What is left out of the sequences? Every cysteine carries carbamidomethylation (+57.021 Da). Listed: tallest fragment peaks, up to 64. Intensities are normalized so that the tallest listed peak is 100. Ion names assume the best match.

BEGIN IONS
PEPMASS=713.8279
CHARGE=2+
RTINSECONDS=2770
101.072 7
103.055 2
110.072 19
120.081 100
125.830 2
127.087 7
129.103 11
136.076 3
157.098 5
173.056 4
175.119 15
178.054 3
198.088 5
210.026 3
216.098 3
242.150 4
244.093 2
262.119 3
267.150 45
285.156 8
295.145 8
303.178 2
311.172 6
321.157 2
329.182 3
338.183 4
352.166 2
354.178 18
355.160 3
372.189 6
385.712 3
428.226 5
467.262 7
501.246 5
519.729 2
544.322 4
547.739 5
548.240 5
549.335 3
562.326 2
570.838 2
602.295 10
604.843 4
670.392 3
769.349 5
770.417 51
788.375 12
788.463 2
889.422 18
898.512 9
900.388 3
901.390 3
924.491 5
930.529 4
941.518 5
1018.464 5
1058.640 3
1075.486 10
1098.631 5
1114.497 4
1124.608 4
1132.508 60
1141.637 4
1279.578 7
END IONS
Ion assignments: 120.081 (immonium F), 136.076 (immonium Y), 175.119 (y1), 244.093 (int GGE), 262.119 (int FGG), 267.150 (a2), 295.145 (b2), 321.157 (y2-NH3), 338.183 (y2), 352.166 (b3), 501.246 (y3), 602.295 (y4), 788.375 (y5), 889.422 (y6), 1018.464 (y7), 1075.486 (y8), 1114.497 (y9-H2O), 1132.508 (y9), 1279.578 (y10)
Hits:
1. FFGGETWTYYR (confident, 99%)
Modified residues: none
Formula: C70H87N15O18
Theoretical neutral mass: 1425.6354 Da
Matched intensity: 54%
Backbone bonds with an ion: 10 of 10
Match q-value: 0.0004
Precursor neutral mass: 1425.641 Da
Order taken from the database: none

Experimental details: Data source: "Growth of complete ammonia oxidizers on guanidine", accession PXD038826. Source species: Candidatus Nitrospira inopinata. The peptides come from proteins digested with trypsin. Instrument: Q Exactive HF; fragmentation: HCD.